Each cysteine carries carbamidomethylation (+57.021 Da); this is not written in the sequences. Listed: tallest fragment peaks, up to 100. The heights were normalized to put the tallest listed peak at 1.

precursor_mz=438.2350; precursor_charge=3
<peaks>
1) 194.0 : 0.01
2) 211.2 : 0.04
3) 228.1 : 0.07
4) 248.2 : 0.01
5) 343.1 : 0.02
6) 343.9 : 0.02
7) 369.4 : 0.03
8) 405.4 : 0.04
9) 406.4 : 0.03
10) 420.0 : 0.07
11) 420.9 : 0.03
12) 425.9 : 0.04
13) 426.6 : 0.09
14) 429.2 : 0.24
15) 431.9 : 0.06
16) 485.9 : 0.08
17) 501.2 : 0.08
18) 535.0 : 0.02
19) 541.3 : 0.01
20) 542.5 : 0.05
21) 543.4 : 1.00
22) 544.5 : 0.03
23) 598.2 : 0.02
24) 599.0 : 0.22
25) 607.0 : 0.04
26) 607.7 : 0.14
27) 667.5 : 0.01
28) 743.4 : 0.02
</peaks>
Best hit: VQDAVQQHQQK[Label:2H(4)]
Confidence in the match: moderate, 80%
Lower-ranked matches: nothing close
Precursor neutral mass: 1311.683 Da
Matched peaks:
m/z 211.2: b2-NH3
m/z 228.1: b2
m/z 343.1: b3
m/z 405.4: y10 3+
m/z 485.9: y8 2+
m/z 543.4: y9 2+
m/z 607.7: y10 2+

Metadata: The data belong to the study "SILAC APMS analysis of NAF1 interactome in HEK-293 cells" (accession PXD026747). The sample was taken from Homo sapiens. The digest was prepared with trypsin. The data come from LTQ Orbitrap Elite. Fragment m/z values are accurate only to about 0.5.